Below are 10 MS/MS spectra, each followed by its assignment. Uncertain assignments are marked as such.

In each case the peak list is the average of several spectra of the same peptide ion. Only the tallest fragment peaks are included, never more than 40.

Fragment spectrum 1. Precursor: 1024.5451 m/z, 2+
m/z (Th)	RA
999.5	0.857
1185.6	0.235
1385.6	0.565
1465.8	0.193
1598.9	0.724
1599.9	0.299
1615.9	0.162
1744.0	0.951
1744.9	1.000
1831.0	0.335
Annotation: 1465.8 -> y11+, 1185.6 -> b8+, 1385.6 -> b10+ +AE, 999.5 -> b6-H2O+
Candidates:
- [+304.2054]-DYMESSPAAELVK[+304.2054] (90%)
Mods: an iTRAQ 8-plex tag on the N-terminus and an iTRAQ 8-plex tag on K13 | Matched intensity: 35% | Residues the ladder does not order: D1-Y2, M3-A8, A9-E10, L11-K13

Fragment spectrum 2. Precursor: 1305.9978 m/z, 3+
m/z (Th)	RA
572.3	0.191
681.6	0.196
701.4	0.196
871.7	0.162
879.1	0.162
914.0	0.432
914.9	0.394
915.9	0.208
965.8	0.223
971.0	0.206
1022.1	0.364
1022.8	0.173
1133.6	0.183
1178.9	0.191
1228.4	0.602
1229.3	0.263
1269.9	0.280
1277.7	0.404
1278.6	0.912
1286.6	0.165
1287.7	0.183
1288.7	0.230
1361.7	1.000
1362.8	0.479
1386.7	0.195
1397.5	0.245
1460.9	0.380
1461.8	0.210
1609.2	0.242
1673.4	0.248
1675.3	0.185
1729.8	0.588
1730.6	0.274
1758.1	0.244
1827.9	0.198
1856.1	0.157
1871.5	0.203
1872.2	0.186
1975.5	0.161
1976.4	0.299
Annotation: 1361.7 -> y9+, 1460.9 -> y10+ +V, 1729.8 -> y13+ +GLV, 914.0 -> y14++ +P, 971.0 -> y15++ +N, 1286.6 -> b8+, 1758.1 -> b12+, 1228.4 -> b19++, 1278.6 -> b20++ +V, 681.6 -> y3+ or y9++, 1362.8 -> y9+ M+1, 1461.8 -> y10+ M+1, 1730.6 -> y13+ M+1
Candidates:
- [+304.2054]-TIDNFFN[+0.9840]ETEQLAFNPGLVVPGIYYSDDK[+304.2054] (35%)
- [+304.2054]-TIDN[+0.9840]FFNETEQLAFNPGLVVPGIYYSDDK[+304.2054] (30%)
- [+304.2054]-TIDNFFNETEQ[+0.9840]LAFNPGLVVPGIYYSDDK[+304.2054] (20%)
- [+304.2054]-TIDNFFNETEQLAFN[+0.9840]PGLVVPGIYYSDDK[+304.2054] (10%)
The site of the modification is ambiguous.

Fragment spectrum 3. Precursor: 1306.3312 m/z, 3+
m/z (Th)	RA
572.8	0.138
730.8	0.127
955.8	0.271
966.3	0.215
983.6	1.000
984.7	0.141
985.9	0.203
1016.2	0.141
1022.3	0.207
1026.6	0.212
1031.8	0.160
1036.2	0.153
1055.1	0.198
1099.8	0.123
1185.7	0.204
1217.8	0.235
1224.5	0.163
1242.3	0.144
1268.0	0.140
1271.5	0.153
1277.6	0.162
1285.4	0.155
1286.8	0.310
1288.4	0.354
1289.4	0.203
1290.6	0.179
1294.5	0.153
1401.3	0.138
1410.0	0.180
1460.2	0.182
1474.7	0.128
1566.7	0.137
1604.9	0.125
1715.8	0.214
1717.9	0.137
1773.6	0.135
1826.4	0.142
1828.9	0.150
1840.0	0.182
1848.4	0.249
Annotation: 985.9 -> y18++, 1036.2 -> y19++ +T, 1286.8 -> y23++, 1474.7 -> b11+, 1715.8 -> b13+ +QI, 1242.3 -> b20++, 1410.0 -> b23++ +N[+0.9840]GY, 1828.9 -> b14-H2O+, 1022.3 -> b16-H2O++
Candidates:
- [+304.2054]-QSQSAPLTVEEQIMTIYTGTN[+0.9840]GYLDGLEIGQVR (60%)
- [+304.2054]-QSQSAPLTVEEQ[+0.9840]IMTIYTGTNGYLDGLEIGQVR (10%)
- [+304.2054]-QSQSAPLTVEEQIMTIYTGTNGYLDGLEIGQ[+0.9840]VR (5%)
- [+304.2054]-Q[+0.9840]SQSAPLTVEEQIMTIYTGTNGYLDGLEIGQVR (5%)
The site of the modification is ambiguous.

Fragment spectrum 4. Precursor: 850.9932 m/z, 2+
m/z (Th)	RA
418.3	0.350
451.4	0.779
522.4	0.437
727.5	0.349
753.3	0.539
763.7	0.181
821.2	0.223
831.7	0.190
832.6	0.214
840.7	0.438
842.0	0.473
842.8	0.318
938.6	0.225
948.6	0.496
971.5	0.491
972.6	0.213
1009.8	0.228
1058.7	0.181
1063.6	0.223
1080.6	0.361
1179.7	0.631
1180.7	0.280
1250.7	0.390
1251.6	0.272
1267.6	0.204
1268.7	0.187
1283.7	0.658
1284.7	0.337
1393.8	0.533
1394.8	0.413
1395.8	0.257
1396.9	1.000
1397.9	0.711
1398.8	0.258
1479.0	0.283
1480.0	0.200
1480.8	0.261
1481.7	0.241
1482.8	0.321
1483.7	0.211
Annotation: 451.4 -> y1+ +K[+304.2054], 522.4 -> y2+ +A, 763.7 -> y5+ +AAV, 948.6 -> y7+ +NA, 1063.6 -> y8+ +D, 1283.7 -> y10+ +GY, 418.3 -> b1+ +[+304.2054]-I, 753.3 -> b4+ +GYD, 938.6 -> b6+ +NA, 1080.6 -> b8+ +AA, 1179.7 -> b9+ +V, 1250.7 -> b10+ +A, 842.0 -> precursor-H2O++, 1180.7 -> b9+ M+1, 1251.6 -> b10+ M+1, 1284.7 -> y10+ M+1
Candidates:
- [+304.2054]-IGYDNAAAVAK[+304.2054] (99%)
Mods: an iTRAQ 8-plex tag on the N-terminus and an iTRAQ 8-plex tag on K11 | Matched intensity: 46% | Residues the ladder does not order: G2-Y3, N5-A6

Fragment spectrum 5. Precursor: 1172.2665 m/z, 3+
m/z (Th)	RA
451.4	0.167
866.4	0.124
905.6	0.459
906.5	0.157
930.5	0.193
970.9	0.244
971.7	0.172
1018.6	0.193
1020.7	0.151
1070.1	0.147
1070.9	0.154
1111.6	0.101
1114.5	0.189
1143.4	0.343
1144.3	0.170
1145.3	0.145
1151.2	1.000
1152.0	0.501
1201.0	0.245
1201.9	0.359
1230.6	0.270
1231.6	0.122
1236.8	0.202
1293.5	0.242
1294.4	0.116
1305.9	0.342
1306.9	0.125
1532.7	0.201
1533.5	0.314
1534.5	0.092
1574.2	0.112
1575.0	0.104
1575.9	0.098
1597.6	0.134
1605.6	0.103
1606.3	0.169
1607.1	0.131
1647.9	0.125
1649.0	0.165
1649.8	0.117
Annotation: 451.4 -> y1+ +K[+304.2054], 930.5 -> y5+, 1114.5 -> y7+ +AI, 1143.4 -> y14++, 1305.9 -> y17++ +LPD, 905.6 -> b5+, 1018.6 -> b6+ +L, 1230.6 -> b8+ +PD, 970.9 -> b11++ +K[+304.2054]YD, 1020.7 -> b12++ +V, 1070.1 -> b13++ +V, 1236.8 -> b16++ +FDA, 1293.5 -> b17++ +I, 1201.0 -> y15++ or b15++, 906.5 -> b5+ M+1, 1231.6 -> b8+ M+1
Candidates:
- [+304.2054]-ENIEDLPDK[+304.2054]YDVVFDAIGM[+15.9949]C[+57.0215]DK[+304.2054] (99%)
Mods: an iTRAQ 8-plex tag on the N-terminus, an iTRAQ 8-plex tag on K9, oxidation on M19, carbamidomethylation on C20 and an iTRAQ 8-plex tag on K22 | Matched intensity: 43% | Residues the ladder does not order: E1-D5, P7-D8, K9-D11, F14-D15, G18-D21

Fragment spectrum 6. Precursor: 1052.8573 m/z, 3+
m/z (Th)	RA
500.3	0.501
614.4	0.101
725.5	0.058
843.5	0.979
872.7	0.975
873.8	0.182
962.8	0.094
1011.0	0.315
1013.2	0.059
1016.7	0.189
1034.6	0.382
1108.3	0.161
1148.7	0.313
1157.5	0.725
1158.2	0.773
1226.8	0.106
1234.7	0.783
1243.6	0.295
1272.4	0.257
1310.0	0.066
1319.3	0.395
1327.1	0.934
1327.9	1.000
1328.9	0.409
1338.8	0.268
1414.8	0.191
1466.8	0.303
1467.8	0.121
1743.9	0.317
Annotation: 614.4 -> y5+, 843.5 -> y8+ +TAG, 1338.8 -> b10+, 1466.8 -> b11+ +Q, 1743.9 -> b13+ +NY, 872.7 -> b13++, 1108.3 -> b17++, 1157.5 -> b18++ +V, 1243.6 -> b20++ +TA, 1272.4 -> b21++ +G, 725.5 -> y7-NH3+, 1234.7 -> b20-H2O++, 1148.7 -> b18-H2O++ or b8-H2O+, 1467.8 -> b11+ M+1
Candidates:
- [+304.2054]-SYSPVDNVTAQNYPNM[+15.9949]LVTAGLNDPR (60%)

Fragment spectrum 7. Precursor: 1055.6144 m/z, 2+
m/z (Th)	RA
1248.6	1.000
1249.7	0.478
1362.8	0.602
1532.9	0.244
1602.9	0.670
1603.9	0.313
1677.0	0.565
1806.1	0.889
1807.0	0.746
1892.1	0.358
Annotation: 1677.0 -> y13+, 1248.6 -> b8+, 1602.9 -> b12+, 1249.7 -> b8+ M+1, 1603.9 -> b12+ M+1
Candidates:
- [+304.2054]-ELTETLQEIIGAGK[+304.2054] (60%)

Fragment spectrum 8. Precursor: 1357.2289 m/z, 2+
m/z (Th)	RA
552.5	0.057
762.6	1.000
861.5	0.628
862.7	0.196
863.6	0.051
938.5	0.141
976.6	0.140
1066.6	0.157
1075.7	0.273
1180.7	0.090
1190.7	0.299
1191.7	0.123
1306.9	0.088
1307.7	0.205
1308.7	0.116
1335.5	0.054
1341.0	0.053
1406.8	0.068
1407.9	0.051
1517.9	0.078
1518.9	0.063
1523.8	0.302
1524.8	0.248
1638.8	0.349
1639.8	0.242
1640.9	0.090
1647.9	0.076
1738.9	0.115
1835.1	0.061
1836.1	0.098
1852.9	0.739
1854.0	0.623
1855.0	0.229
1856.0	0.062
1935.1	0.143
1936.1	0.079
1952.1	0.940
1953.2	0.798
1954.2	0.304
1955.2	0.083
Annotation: 552.5 -> y2+ +TK[+304.2054], 762.6 -> y4+ +PL, 861.5 -> y5+ +V, 976.6 -> y6+ +D, 1075.7 -> y7+ +V, 1190.7 -> y8+ +D, 1406.8 -> y10+ +TD, 1647.9 -> y12+ +LQ, 938.5 -> b5+, 1066.6 -> b6+ +Q, 1307.7 -> b8+ +LQ, 1523.8 -> b10+ +TD, 1638.8 -> b11+ +D, 1852.9 -> b13+ +VD, 1952.1 -> b14+ +V, 1517.9 -> y11-NH3+, 1835.1 -> b13-H2O+, 862.7 -> y5+ M+1, 1191.7 -> y8+ M+1, 1308.7 -> b8+ M+1, 1407.9 -> y10+ M+1, 1518.9 -> y11-NH3+ M+1, 1524.8 -> b10+ M+1, 1639.8 -> b11+ M+1, 1854.0 -> b13+ M+1, 1953.2 -> b14+ M+1
Candidates:
- [+304.2054]-YNINEQLQTDDVDVPLTK[+304.2054] (99%)
Mods: an iTRAQ 8-plex tag on the N-terminus and an iTRAQ 8-plex tag on K18 | Matched intensity: 84% | Residues the ladder does not order: Y1-E5, L7-Q8, T9-D10, P15-L16, T17-K18

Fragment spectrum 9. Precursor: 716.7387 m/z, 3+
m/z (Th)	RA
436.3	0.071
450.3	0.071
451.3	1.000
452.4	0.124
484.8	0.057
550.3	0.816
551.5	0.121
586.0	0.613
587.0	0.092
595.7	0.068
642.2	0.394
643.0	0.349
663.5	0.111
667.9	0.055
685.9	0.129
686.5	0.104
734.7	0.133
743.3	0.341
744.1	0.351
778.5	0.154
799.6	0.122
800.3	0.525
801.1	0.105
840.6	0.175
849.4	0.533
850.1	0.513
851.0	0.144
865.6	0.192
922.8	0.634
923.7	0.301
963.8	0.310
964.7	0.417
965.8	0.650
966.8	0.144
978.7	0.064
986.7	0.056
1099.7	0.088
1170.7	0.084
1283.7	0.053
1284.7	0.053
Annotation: 451.3 -> y1+ +K[+304.2054], 663.5 -> y3+ +LV, 778.5 -> y4+ +D, 865.6 -> y5+ +S, 978.7 -> y6+ +I, 436.3 -> b1+ +[+304.2054]-M, 484.8 -> b7++, 1099.7 -> b8+ +M, 1170.7 -> b9+ +A, 586.0 -> b9++, 1283.7 -> b10+ +I, 642.2 -> b10++, 685.9 -> b11++ +S, 743.3 -> b12++ +D, 800.3 -> b13++ +L, 849.4 -> b14++ +V, 734.7 -> b12-H2O++, 550.3 -> y2+ or b8++, 840.6 -> b5+ or b14-H2O++, 452.4 -> y1+ M+1, 1284.7 -> b10+ M+1
Candidates:
- [+304.2054]-MASFVGAMAISDLVK[+304.2054] (99%)
Mods: an iTRAQ 8-plex tag on the N-terminus and an iTRAQ 8-plex tag on K15 | Matched intensity: 55% | Residues the ladder does not order: A2-A7

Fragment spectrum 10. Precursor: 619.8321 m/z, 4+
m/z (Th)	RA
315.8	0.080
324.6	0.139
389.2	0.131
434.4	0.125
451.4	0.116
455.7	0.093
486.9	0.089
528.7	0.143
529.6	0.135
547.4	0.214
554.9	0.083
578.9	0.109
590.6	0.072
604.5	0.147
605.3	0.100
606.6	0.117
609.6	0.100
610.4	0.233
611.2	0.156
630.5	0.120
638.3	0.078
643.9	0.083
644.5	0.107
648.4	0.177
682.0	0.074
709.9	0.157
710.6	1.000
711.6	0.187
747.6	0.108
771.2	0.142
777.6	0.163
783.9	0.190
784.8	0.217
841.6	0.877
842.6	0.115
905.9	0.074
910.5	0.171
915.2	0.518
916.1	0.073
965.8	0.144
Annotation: 554.9 -> y7++, 710.6 -> y10++ +PTI, 783.9 -> y11++ +F, 841.6 -> y12++ +N[+0.9840], 915.2 -> y13++ +F, 965.8 -> y14++ +T, 434.4 -> b1+ +[+304.2054]-E, 547.4 -> b2+ +I, 648.4 -> b3+ +T, 910.5 -> b5+ +FN[+0.9840], 905.9 -> y13-H2O++, 777.6 -> b4-H2O+
Candidates:
- [+304.2054]-EITFN[+0.9840]FPTIDK[+304.2054]LDGQE (98%)
Mods: an iTRAQ 8-plex tag on the N-terminus, deamidation on N5 and an iTRAQ 8-plex tag on K11 | Matched intensity: 52% | Residues the ladder does not order: P7-I9, D10-E16

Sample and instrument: This sample is of Arabidopsis thaliana origin. Fragmentation used: CID. Low-resolution MS/MS; allow 0.5 m/z on fragment masses.